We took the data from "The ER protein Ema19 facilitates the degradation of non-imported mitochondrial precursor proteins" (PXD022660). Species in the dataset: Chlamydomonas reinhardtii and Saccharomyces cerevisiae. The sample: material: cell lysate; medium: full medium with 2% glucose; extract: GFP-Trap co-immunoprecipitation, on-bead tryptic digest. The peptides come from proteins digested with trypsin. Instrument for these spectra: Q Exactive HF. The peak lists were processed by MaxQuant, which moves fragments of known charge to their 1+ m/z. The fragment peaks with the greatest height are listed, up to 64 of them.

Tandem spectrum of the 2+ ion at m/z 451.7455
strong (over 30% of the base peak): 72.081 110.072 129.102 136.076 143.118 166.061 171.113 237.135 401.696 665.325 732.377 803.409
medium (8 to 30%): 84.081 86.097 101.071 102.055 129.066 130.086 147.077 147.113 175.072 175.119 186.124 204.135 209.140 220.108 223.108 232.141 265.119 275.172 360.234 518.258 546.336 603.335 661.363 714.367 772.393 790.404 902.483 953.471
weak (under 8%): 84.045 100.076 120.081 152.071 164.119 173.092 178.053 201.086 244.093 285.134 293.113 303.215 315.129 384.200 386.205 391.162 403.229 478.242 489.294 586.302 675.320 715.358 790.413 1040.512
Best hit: VAENWRK
Certainty: near certain, 99%
Mods: none
Chemical formula: C40H63N13O11
Calculated monoisotopic mass: 901.4770 Da
Error: -0.6 ppm
Share of listed intensity explained: 47%
Bond coverage: 6 of 6
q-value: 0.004
Protein: Large ribosomal subunit protein eL32 (RPL32, P38061)
Precursor neutral mass: 901.476 Da
Fragment ions:
y1	147.113
y2	303.215
y3	489.294
y4	603.335
y5	732.377
y6	803.409
b2	171.113
y1-H2O	129.102
y1-NH3	130.086
y4-NH3	586.302
y5-H2O	714.367
y5-NH3	715.358
a2	143.118
prec	902.483
int AEN	315.129
immonium V	72.081
immonium E-H2O	84.045
immonium K-NH3	84.081
immonium E	102.055